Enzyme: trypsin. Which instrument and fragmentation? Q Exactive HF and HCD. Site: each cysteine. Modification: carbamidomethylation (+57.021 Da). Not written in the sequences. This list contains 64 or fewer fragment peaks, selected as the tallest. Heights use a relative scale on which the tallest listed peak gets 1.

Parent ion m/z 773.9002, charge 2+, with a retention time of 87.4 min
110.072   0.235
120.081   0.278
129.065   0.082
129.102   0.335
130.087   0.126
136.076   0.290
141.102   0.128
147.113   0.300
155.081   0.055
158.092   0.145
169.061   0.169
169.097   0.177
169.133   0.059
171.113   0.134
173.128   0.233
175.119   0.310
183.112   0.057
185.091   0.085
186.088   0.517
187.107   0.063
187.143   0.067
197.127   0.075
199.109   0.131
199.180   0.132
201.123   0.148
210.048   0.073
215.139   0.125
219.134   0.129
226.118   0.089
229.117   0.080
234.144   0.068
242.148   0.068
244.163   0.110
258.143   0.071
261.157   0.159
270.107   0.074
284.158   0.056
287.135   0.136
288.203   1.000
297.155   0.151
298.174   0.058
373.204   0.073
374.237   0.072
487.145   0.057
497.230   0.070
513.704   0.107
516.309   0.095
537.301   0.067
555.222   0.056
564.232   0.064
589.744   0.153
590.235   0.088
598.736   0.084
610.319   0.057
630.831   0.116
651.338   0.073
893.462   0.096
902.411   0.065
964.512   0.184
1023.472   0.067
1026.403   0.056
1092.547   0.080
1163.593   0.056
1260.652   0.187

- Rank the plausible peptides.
    GQTPAQAELNYLNK [almost certain]

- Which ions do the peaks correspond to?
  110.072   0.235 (?)
120.081   0.278 (?)
129.065   0.082 (?)
129.102   0.335 (y1-H2O)
130.087   0.126 (y1-NH3)
136.076   0.290 (imm. Y)
141.102   0.128 (?)
147.113   0.300 (y1)
155.081   0.055 (?)
158.092   0.145 (a2)
169.061   0.169 (b2-NH3)
169.097   0.177 (?)
169.133   0.059 (?)
171.113   0.134 (?)
173.128   0.233 (?)
175.119   0.310 (?)
183.112   0.057 (?)
185.091   0.085 (?)
186.088   0.517 (b2)
187.107   0.063 (?)
187.143   0.067 (?)
197.127   0.075 (?)
199.109   0.131 (?)
199.180   0.132 (?)
201.123   0.148 (?)
210.048   0.073 (?)
215.139   0.125 (?)
219.134   0.129 (?)
226.118   0.089 (?)
229.117   0.080 (?)
234.144   0.068 (?)
242.148   0.068 (?)
244.163   0.110 (?)
258.143   0.071 (?)
261.157   0.159 (y2)
270.107   0.074 (b3-NH3)
284.158   0.056 (?)
287.135   0.136 (b3)
288.203   1.000 (?)
297.155   0.151 (int(PAQ))
298.174   0.058 (?)
373.204   0.073 (?)
374.237   0.072 (y3)
487.145   0.057 (?)
497.230   0.070 (int(PAQAE))
513.704   0.107 (?)
516.309   0.095 (?)
537.301   0.067 (y4)
555.222   0.056 (?)
564.232   0.064 (?)
589.744   0.153 (?)
590.235   0.088 (?)
598.736   0.084 (?)
610.319   0.057 (int(PAQAEL))
630.831   0.116 (y11 2+)
651.338   0.073 (y5)
893.462   0.096 (y7)
902.411   0.065 (?)
964.512   0.184 (y8)
1023.472   0.067 (?)
1026.403   0.056 (?)
1092.547   0.080 (y9)
1163.593   0.056 (y10)
1260.652   0.187 (y11)